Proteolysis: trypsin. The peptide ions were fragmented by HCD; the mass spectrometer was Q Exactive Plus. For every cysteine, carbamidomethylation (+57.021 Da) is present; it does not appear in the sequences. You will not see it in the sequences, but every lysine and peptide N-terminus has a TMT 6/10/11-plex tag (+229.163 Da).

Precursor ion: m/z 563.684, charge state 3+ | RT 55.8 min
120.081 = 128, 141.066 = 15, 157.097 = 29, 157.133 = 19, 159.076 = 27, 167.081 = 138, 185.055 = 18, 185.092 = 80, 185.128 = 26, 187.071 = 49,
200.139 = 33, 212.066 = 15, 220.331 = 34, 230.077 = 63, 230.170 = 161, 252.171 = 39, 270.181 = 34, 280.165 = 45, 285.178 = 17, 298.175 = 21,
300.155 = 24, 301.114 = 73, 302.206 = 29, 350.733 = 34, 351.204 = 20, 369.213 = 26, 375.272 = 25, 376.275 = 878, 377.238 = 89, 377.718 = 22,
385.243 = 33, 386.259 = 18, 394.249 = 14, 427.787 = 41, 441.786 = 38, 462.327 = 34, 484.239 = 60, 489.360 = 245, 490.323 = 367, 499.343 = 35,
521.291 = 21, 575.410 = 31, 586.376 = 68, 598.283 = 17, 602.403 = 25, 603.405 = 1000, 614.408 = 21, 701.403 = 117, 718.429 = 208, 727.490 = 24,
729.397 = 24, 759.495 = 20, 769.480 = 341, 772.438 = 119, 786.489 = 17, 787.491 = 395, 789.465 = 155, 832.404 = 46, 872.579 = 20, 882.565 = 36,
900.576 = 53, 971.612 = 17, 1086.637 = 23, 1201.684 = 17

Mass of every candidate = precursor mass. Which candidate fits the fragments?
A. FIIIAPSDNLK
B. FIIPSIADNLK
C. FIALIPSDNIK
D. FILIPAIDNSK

B, that is, FIIPSIADNLK. The b and y ions that match come to 9 for A, 12 for B, 9 for C and 5 for D.

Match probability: 99%
Identified fragments:
* 120.081 = imm(F)
* 157.097 = internal PS-CO
* 157.133 = internal IA-CO
* 159.076 = internal AD-CO
* 167.081 = internal PS-H2O
* 185.092 = internal PS
* 185.128 = internal IA
* 187.071 = internal AD
* 230.077 = internal DN
* 230.170 = whole tag
* 280.165 = internal IPS-H2O
* 298.175 = internal IPS
* 300.155 = internal IAD
* 301.114 = internal ADN
* 302.206 = y3++
* 351.204 = y4-NH3++
* 369.213 = internal PSIA
* 376.275 = y1+
* 377.238 = b1+
* 462.327 = a2+
* 484.239 = internal PSIAD
* 489.360 = y2+
* 490.323 = b2+
* 575.410 = a3+
* 586.376 = y3-NH3+
* 598.283 = internal PSIADN
* 603.405 = b3+
* 701.403 = y4-NH3+
* 718.429 = y4+
* 759.495 = a5+
* 769.480 = b5-H2O+
* 772.438 = y5-NH3+
* 787.491 = b5+
* 789.465 = y5+
* 872.579 = a6+
* 882.565 = b6-H2O+
* 900.576 = b6+
* 971.612 = b7+
* 1086.637 = b8+